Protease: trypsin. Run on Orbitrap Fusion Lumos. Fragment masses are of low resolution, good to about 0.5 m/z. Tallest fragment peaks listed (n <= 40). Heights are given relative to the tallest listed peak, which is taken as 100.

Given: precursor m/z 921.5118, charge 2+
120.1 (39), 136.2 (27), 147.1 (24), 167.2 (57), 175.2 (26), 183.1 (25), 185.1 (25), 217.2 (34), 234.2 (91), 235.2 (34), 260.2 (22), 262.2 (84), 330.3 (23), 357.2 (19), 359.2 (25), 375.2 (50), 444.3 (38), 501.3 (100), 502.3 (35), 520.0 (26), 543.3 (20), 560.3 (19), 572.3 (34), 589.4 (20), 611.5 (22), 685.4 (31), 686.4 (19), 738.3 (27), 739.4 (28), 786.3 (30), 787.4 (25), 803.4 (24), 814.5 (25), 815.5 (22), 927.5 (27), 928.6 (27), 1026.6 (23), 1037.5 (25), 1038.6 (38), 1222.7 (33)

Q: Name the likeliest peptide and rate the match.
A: NFINAQQVIELAGPLSK [near certain, 99%]

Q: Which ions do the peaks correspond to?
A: imm(F) = 120.1; y1 = 147.1; y2 or a2 = 234.2; b2 = 262.2; y3-NH3 = 330.3; b3-H2O = 357.2; b3 = 375.2; y4 = 444.3; y5 = 501.3; y5 iso1 = 502.3; b5-NH3 = 543.3; b5 = 560.3; y6 = 572.3; y7 = 685.4; y8 = 814.5; y9 = 927.5; y10 = 1026.6